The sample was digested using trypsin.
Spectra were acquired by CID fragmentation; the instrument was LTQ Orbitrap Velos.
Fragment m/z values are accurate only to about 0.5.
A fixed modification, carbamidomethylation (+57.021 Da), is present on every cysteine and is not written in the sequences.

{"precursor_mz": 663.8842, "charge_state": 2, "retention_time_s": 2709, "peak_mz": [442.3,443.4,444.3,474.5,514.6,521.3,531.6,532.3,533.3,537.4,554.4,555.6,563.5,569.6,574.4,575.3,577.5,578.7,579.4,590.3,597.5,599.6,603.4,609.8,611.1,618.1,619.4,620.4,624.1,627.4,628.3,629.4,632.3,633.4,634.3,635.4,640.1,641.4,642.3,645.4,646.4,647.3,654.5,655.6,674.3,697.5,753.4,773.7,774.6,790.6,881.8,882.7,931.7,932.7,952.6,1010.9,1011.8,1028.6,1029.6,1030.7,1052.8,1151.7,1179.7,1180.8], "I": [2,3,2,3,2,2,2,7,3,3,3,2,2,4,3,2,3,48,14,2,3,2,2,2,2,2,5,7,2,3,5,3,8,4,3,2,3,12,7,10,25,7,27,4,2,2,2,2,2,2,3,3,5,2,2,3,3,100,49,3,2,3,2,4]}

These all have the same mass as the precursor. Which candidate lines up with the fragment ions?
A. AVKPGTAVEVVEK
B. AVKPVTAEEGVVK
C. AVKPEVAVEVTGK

AVKPGTAVEVVEK, option A.

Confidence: 0.98
Assignments:
474.5	y(4)
603.4	y(5)
773.7	y(7)
931.7	y(9)
1028.6	y(10)
578.7	y(11)++
554.4	b(6)
952.6	b(10)
1180.8	b(12)
537.4	b(6)-NH3
654.5	prec-H2O++
932.7	y(9) M+1
1029.6	y(10) M+1